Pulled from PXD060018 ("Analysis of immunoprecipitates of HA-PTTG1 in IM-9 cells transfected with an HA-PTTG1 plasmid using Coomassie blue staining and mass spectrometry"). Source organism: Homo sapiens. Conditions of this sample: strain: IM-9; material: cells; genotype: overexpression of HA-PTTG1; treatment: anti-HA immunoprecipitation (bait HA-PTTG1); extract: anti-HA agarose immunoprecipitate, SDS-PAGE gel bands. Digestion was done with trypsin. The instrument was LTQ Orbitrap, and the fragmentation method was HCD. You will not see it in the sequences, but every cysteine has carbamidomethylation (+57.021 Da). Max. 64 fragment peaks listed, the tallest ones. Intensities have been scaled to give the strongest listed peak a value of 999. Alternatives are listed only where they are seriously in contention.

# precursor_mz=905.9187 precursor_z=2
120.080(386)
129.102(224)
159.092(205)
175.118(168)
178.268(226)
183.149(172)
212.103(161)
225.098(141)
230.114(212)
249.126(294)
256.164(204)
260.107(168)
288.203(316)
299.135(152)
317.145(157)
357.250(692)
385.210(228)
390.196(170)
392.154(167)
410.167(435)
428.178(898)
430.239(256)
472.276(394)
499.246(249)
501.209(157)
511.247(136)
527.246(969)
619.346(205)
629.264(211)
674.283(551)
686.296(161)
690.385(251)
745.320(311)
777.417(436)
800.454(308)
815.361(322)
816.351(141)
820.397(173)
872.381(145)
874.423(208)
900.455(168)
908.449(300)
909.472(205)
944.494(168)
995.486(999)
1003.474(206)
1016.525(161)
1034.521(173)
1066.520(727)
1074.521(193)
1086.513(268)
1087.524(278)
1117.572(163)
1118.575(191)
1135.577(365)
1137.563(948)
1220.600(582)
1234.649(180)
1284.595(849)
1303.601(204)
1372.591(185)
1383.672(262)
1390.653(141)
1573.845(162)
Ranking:
- [-17.0265]-QSTQVM[+15.9949]AASMSAFDPLK, probability 0.99
Modified residues: cyclisation to pyroglutamate on the N-terminus and oxidation on M6 | Theoretical neutral mass: 1809.8277 Da | Cleavages seen: 11 of 16 | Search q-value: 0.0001 | Protein match: Protein TFG (TFG, Q92734) | Organism: Homo sapiens | Precursor neutral mass: 1809.823 Da
Annotation: 120.080 [Imm-F], 129.102 [y1-18], 212.103 [int(TQ-18)], 230.114 [int(TQ)], 299.135 [int(STQ-18)], 317.145 [int(STQ)], 357.250 [y3], 410.167 [b4-18], 428.178 [b4], 472.276 [y4], 527.246 [b5], 619.346 [y5], 674.283 [b6], 690.385 [y6], 745.320 [b7], 777.417 [y7], 816.351 [b8], 908.449 [y8], 995.486 [y9], 1066.520 [y10], 1137.563 [y11], 1220.600 [y12-64], 1284.595 [y12], 1383.672 [y13]